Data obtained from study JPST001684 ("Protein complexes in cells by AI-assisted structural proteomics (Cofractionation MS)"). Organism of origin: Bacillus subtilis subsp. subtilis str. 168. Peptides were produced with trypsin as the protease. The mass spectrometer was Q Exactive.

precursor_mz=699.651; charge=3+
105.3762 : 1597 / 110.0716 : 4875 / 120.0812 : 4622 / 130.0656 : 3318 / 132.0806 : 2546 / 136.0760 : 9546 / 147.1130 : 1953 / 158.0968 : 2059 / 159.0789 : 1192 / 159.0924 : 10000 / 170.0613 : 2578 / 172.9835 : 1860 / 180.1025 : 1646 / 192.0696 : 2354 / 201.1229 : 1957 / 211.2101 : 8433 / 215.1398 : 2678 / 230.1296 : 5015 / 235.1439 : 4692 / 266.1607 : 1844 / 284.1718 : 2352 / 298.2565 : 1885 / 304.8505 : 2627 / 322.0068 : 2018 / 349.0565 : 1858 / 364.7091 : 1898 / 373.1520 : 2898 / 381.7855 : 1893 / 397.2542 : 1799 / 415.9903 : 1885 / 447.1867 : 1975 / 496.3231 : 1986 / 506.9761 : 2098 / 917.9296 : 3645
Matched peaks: y1 = 147.1130, y2 = 284.1718, y3 = 397.2542, y4 = 496.3231, b3 = 373.1520, y2-H2O = 266.1607, a2 = 230.1296, immonium H = 110.0716, immonium Y = 136.0760, immonium W = 159.0924
First choice: WADIMSM[+15.9949]DGTENAYVLHK
Probability correct: 0.45
Other possibilities: WADIM[+15.9949]SMDGTENAYVLHK, 0.45
These differ only in where the modification sits.
Species: Bacillus subtilis
Measured neutral mass: 2095.931 Da